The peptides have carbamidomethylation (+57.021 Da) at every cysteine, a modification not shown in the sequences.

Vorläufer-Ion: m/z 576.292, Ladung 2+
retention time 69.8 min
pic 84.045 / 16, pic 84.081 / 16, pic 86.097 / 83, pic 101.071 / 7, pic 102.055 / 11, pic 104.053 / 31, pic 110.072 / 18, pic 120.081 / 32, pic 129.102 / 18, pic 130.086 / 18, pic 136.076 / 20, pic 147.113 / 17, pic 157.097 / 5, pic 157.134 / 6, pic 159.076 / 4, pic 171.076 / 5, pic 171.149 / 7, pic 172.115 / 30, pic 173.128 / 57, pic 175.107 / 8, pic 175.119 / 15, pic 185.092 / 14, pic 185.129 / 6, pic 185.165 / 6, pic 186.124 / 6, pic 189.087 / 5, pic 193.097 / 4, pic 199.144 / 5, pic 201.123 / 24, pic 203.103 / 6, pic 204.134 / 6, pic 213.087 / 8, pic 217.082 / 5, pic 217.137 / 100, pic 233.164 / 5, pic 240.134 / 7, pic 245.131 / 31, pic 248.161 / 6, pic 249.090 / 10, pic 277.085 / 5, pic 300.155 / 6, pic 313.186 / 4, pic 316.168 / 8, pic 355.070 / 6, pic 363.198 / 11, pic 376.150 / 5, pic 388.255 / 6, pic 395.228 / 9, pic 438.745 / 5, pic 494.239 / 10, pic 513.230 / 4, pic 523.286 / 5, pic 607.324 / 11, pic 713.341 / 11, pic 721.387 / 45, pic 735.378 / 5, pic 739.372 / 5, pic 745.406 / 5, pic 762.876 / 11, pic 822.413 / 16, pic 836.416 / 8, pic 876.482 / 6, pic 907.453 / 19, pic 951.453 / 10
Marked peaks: 84.081: imm(K-NH3); 86.097: imm(L/I); 104.053: imm(M); 120.081: imm(F); 129.102: y1-H2O; 130.086: y1-NH3; 147.113: y1; 157.134: int LA-CO; 159.076: int TG; 185.092: int DP-CO; 185.129: int LA; 213.087: int DP; 217.137: a2; 245.131: b2; 248.161: y2; 300.155: int LAD; 316.168: b3; 395.228: y3; 523.286: y5; 721.387: y7; 836.416: y8; 907.453: y9
First choice: MLADPTGAFTK (prob. 0.99)
Formula: C51H82N12O16S; Theoretical neutral mass: 1150.5692 Da; Share of listed intensity explained: 54%; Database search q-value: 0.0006

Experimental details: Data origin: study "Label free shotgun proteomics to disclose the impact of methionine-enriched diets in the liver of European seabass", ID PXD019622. The biological source of the sample is Dicentrarchus labrax. Conditions of this sample: material: liver; time: 85 days of feeding. Protease for the digest: trypsin. MS used: Q Exactive.